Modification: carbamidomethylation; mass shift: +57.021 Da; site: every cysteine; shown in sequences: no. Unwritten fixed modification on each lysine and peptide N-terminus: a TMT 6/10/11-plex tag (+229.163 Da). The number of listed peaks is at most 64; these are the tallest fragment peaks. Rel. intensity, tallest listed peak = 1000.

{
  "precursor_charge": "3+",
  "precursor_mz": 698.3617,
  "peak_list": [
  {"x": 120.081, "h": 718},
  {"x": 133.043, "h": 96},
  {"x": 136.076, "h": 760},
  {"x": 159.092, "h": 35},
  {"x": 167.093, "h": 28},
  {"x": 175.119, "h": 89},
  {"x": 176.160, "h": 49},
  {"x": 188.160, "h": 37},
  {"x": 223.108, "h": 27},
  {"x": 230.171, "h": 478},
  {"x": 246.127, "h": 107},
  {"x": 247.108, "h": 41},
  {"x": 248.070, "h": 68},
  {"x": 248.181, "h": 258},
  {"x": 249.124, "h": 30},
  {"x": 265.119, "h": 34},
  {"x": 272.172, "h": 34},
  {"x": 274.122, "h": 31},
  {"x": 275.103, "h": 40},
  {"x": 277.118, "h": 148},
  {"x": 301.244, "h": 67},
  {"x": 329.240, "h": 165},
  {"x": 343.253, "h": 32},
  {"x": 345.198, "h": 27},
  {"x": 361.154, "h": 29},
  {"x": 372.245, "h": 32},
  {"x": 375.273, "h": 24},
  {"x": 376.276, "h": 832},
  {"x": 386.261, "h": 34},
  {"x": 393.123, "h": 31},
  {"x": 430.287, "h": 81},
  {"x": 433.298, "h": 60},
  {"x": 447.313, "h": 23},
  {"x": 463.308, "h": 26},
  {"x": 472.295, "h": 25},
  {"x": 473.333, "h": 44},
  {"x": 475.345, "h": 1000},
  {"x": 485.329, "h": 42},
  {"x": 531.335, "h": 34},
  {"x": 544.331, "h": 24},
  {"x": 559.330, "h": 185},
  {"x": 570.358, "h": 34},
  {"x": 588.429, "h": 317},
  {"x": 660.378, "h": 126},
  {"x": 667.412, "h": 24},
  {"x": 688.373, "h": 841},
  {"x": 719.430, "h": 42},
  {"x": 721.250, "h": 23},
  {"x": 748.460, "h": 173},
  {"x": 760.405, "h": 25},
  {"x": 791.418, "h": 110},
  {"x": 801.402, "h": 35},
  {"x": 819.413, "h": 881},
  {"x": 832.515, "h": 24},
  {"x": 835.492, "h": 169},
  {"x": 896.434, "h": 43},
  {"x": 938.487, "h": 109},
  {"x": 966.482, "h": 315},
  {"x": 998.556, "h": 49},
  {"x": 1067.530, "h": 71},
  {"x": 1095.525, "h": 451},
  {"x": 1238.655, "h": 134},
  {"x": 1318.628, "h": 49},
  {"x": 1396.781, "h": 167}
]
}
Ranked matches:
  VTEEMFEYSCIVK (very strong, 99%)
PTMs: only the fixed ones
Chemical formula: C88[13C]8H151N17[15N]2O28S2
Monoisotopic mass: 2092.0626 Da
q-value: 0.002
Measured neutral mass: 2092.063 Da
Residues whose order the peaks leave open: none
Ions assigned: y1 at 376.276, y2 at 475.345, y3 at 588.429, y4 at 748.460, y5 at 835.492, y6 at 998.556, b1 at 329.240, b2 at 430.287, b3 at 559.330, b4 at 688.373, b5 at 819.413, b6 at 966.482, b7 at 1095.525, b5-H2O at 801.402, a1 at 301.244, a3 at 531.335, a4 at 660.378, a5 at 791.418, a6 at 938.487, a7 at 1067.530, int. CI-CO at 246.127, int. SC at 248.070, int. FE-CO at 249.124, int. CI at 274.122, int. FE at 277.118, int. SCI at 361.154, imm F at 120.081, imm C(cam) at 133.043, imm Y at 136.076, cleaved tag at 230.171

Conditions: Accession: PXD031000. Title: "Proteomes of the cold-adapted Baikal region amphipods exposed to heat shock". Recorded for this sample: organism: Eulimnogammarus cyaneus; material: whole body; mixed conditions: heat shock (24.6 °C, 24 h), control 6 °C before and after exposition, pooled reference. Peptides were produced with trypsin as the protease. Which instrument? Q Exactive. Where isotope peaks gave a fragment's charge, it was converted to its singly charged m/z.